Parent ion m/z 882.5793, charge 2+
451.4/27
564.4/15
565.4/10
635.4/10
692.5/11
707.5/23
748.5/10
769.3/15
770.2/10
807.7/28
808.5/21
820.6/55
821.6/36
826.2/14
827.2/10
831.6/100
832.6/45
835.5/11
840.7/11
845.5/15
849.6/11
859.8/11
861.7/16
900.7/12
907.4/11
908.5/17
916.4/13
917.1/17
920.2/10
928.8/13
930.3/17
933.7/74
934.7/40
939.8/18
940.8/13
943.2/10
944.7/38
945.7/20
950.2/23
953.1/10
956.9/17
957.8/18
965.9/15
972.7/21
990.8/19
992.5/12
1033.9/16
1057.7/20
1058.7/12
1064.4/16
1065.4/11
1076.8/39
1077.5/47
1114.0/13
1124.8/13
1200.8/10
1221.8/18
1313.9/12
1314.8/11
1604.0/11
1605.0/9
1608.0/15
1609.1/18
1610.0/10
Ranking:
* (+304.21)-TTSLILPGIIK(+304.21) - 0.99
Modified residues: a TMTpro tag on the N-terminus and a TMTpro tag on K11
Elemental formula: C70[13C]14H148N14[15N]4O21
Mass error: +1.3 ppm
Matched intensity: 42%
Cleavages seen: 5 of 10
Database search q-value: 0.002
Protein match: Guanylate cyclase soluble subunit alpha-1 (GUCY1A1, Q02108)
Stretches of unproven order: T1-L4, P7-I9
Peak annotations:
m/z 451.4: y1
m/z 564.4: y2
m/z 707.5: b4
m/z 820.6: b5
m/z 821.6: b5 isotope
m/z 831.6: y5
m/z 832.6: y5 isotope
m/z 933.7: b6
m/z 934.7: b6 isotope
m/z 944.7: y6
m/z 945.7: y6 isotope
m/z 1057.7: y7
m/z 1058.7: y7 isotope
m/z 1200.8: b9
m/z 1313.9: b10
m/z 1314.8: b10 isotope

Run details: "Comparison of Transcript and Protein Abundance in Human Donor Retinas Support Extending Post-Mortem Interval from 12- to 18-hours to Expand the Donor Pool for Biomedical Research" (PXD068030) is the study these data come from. Sample from Homo sapiens. Protein digestion was performed with trypsin. Mass spectrometer: Orbitrap Eclipse. Fragmentation method: CID. Fragment tolerance: 0.5 m/z.